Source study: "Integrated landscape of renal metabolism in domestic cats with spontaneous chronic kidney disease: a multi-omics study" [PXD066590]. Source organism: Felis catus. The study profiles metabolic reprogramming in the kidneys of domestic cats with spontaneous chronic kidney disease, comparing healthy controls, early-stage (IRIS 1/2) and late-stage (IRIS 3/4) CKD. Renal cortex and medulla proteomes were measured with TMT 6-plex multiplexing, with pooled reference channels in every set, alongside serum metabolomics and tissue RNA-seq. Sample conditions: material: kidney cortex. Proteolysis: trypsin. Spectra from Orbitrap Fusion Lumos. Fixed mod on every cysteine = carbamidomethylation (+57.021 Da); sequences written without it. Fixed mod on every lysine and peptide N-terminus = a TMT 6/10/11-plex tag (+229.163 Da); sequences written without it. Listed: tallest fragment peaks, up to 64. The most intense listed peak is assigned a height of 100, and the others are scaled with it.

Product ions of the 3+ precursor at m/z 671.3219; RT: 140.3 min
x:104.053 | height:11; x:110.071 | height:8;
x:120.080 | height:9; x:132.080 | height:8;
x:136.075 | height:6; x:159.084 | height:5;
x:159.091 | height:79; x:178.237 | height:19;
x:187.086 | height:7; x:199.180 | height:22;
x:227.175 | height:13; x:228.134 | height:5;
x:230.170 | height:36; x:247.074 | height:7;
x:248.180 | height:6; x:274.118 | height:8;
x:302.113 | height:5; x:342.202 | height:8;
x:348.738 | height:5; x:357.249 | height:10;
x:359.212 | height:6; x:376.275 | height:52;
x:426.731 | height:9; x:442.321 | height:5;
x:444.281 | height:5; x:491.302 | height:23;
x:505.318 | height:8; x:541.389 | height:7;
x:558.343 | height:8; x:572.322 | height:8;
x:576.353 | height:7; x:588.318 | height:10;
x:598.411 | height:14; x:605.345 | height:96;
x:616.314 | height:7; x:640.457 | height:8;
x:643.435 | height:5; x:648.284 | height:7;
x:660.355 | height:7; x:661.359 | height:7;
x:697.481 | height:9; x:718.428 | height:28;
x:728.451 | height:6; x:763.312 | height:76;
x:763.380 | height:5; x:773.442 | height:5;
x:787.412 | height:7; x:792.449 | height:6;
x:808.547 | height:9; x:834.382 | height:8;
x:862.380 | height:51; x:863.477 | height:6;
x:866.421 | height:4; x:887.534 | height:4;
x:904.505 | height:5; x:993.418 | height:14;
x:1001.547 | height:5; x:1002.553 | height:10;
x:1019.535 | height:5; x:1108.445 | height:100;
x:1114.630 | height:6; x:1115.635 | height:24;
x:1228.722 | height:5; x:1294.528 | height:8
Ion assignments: y1+ +K at 376.275, y2+ +D at 491.302, y3+ +N at 605.345, y4+ +I at 718.428, y5+ +W at 904.505, y6+ +D at 1019.535, b1+ +E at 359.212, b3+ +CE at 648.284, b4+ +D at 763.312, b5+ +V at 862.380, b6+ +M at 993.418, b7+ +D at 1108.445, b8+ +W at 1294.528, y3-NH3+ at 588.318, y8-H2O++ at 616.314, a5+ at 834.382, int(IN) at 228.134, int(MD) at 247.074, int(DW-CO) at 274.118, int(DW) at 302.113, imm M at 104.053, imm W at 159.091, cleaved tag at 230.170
Top hit: ECEDVMDWINDK
Confidence in the match: confident
Formula: C80[13C]8H136N18[15N]2O29S2
Theoretical neutral mass: 2010.9433 Da
Precursor error: +0.3 ppm
Explained intensity: 66%
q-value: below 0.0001
Protein match: Spectrin alpha, non-erythrocytic 1 (SPTAN1, A0ABI8AFI9)
Position in protein: 157-168
Species: Felis catus
Stretches of unproven order: C2-E3